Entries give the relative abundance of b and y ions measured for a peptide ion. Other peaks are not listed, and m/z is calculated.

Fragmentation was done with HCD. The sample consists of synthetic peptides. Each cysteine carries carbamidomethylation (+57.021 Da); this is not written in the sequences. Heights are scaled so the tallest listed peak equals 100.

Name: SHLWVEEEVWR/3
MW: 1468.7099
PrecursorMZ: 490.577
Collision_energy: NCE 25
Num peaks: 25
175.119 32 y1
225.098 20 b2
230.637 11 y3 2+
262.634 4 b4 2+
295.158 2 y4 2+
312.169 4 b5 2+
338.182 46 b3
359.680 3 y5 2+
361.198 92 y2
376.690 9 b6 2+
424.201 3 y6 2+
441.211 5 b7 2+
460.267 82 y3
473.735 1 y7 2+
505.733 2 b8 2+
524.262 71 b4
589.309 92 y4
623.330 87 b5
718.352 100 y5
752.373 46 b6
847.394 29 y6
881.415 19 b7
946.463 1 y7
1010.458 16 b8
1109.526 1 b9

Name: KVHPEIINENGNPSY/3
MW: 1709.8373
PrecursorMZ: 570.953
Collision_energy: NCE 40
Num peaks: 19
182.081 100 y1
228.171 9 b2
269.113 34 y2
296.166 13 b5 2+
352.708 14 b6 2+
365.230 77 b3
366.166 53 y3
409.250 6 b7 2+
466.272 14 b8 2+
530.793 11 b9 2+
587.814 5 b10 2+
591.325 36 b5
616.325 10 b11 2+
673.347 3 b12 2+
704.409 55 b6
817.493 23 b7
931.536 16 b8
1060.579 9 b9
1231.643 2 b11

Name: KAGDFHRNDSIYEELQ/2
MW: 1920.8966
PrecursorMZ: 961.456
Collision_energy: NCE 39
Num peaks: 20
147.076 100 y1
200.139 7 b2
257.161 5 b3
260.160 32 y2
372.188 19 b4
519.256 3 b5
521.247 32 b9 2+
564.763 45 b10 2+
621.305 24 b11 2+
656.315 7 b6
702.836 13 b12 2+
767.358 13 b13 2+
812.416 7 b7
831.879 4 b14 2+
926.459 4 b8
1041.486 27 b9
1110.495 11 y9
1128.518 11 b10
1241.602 9 b11
1404.666 4 b12

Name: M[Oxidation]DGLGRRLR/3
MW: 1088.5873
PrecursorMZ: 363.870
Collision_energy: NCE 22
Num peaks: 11
175.119 9 y1
222.656 3 y3 2+
263.070 12 b2
288.203 2 y2
320.091 1 b3
329.217 10 y5 2+
385.759 8 y6 2+
401.703 7 b7 2+
414.270 100 y7 2+
458.245 4 b8 2+
471.783 61 y8 2+

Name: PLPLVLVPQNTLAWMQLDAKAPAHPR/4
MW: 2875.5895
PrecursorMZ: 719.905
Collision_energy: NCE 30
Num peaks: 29
175.119 2 y1
211.144 39 b2
272.172 20 y2
308.197 4 b3
421.281 15 b4
424.248 8 y8 2+
520.349 40 b5
538.304 4 y10 2+
577.320 48 y5
602.333 11 y11 2+
633.433 69 b6
648.358 28 y6
667.854 30 y12 2+
715.706 83 y19 3+
732.502 37 b7
748.728 3 y20 3+
760.893 52 y13 2+
776.453 11 y7
796.412 100 y14 2+
847.490 20 y8
852.954 43 y15 2+
903.478 18 y16 2+
960.499 47 y17 2+
962.517 23 y9
1024.528 11 y18 2+
1073.055 47 y19 2+
1075.601 11 y10
1203.659 4 y11
1334.700 4 y12

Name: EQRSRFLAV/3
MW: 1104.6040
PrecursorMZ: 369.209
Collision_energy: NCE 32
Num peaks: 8
118.086 64 y1
189.123 10 y2
329.175 100 b5 2+
402.709 50 b6 2+
459.251 64 b7 2+
494.770 24 b8 2+
804.411 3 b6
917.495 5 b7